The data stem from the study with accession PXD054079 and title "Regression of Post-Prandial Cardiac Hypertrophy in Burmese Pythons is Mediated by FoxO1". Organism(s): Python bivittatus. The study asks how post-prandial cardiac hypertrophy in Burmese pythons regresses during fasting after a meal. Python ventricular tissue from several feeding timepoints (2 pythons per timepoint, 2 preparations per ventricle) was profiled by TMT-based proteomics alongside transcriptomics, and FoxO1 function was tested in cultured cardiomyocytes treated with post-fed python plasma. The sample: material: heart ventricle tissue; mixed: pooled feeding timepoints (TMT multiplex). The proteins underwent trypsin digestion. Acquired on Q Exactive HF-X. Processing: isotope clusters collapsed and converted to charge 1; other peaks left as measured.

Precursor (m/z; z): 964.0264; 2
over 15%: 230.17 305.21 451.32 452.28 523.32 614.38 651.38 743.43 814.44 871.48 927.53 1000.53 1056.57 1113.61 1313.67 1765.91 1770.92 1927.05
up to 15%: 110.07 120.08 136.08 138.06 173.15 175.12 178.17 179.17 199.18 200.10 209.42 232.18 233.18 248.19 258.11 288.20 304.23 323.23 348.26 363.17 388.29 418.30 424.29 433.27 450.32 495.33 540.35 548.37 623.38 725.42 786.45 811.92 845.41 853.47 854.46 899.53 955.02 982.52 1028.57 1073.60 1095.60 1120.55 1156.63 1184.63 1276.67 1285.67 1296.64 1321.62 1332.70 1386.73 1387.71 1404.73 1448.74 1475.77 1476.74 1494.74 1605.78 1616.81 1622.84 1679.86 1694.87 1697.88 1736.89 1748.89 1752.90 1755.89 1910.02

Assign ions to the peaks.
451.32 = y1 +K(tmtpro), 614.38 = y2 +Y, 743.43 = y3 +E, 871.48 = y4 +Q, 1000.53 = y5 +E, 1113.61 = y6 +L, 1276.67 = y7 +Y, 1404.73 = y8 +Q, 1475.77 = y9 +A, 452.28 = b1 +(tmtpro)-F, 523.32 = b2 +A, 651.38 = b3 +Q, 814.44 = b4 +Y, 927.53 = b5 +L, 1056.57 = b6 +E, 1184.63 = b7 +Q, 1313.67 = b8 +E, 1476.74 = b9 +Y, 725.42 = y3-H2O, 853.47 = y4-H2O, 854.46 = y4-NH3, 982.52 = y5-H2O, 1095.60 = y6-H2O, 1386.73 = y8-H2O, 1387.71 = y8-NH3, 1296.64 = b8-NH3, 424.29 = a1, 495.33 = a2, 623.38 = a3, 786.45 = a4, 899.53 = a5, 1028.57 = a6, 1156.63 = a7, 1285.67 = a8, 1448.74 = a9, 955.02 = precursor-H2O 2+, 1927.05 = precursor, 200.10 = internal AQ, 258.11 = internal EQ, 363.17 = internal AQY, 120.08 = imm F, 136.08 = imm Y, 305.21 = whole tag

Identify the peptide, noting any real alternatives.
{"(tmtpro)-FAQYLEQEYK(tmtpro)": "99%"}

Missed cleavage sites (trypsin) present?
No site was missed.

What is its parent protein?
Alpha-1,4 glucan phosphorylase (PYGL, A0A9F2R5Y2), residues 546 to 555.

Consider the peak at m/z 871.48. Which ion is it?
The peak at m/z 871.48 is the ion y4, which here means the last 4 residues (QEYK), charge 1+.

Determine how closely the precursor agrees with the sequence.
Since the calculated m/z is 964.0265, the error works out to -0.1 ppm.